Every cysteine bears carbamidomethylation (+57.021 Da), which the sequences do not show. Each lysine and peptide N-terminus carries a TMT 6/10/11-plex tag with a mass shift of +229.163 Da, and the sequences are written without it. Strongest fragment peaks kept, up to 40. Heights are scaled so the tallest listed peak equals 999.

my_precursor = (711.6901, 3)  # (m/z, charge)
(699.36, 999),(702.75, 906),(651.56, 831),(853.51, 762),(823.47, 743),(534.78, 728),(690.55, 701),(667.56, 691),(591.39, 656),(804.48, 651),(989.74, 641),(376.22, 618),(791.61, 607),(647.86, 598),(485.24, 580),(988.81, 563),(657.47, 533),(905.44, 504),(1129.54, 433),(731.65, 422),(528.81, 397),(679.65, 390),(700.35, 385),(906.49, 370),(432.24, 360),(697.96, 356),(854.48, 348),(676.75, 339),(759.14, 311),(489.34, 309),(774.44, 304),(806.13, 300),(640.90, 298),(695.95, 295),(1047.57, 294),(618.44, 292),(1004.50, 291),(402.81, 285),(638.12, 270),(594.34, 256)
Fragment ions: y6^2 402.81, y10^2 640.90, b16^3 651.56, y5 667.56, b6 690.55, b13^2 791.61, y6 804.48, b7 853.51, b7+i 854.48, y7 905.44, y7+i 906.49, y8 1004.50, b9 1129.54
Call: GAGAFGYFEVTHDITRY
Posterior probability: 0.90
Calculated monoisotopic mass: 2132.0530 Da | Share of listed intensity explained: 35% | Bond coverage: 8 of 16 | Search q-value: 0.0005 | Specificity: one end was not made by the enzyme | Order not shown by the fragments: G1-G6, F8-E9, I14-R16

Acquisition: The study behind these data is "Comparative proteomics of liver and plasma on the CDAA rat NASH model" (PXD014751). The biological material was derived from Rattus norvegicus. Conditions of this sample: strain: Han Wistar (RjHan:WI); time: 12 weeks on diet; diet: CDAA and CSAA animals mixed in one TMT plex. Protease used: trypsin. Fragmentation by CID; spectra measured on Orbitrap Fusion Lumos. Fragments were measured at unit resolution, so match them within 0.5 m/z.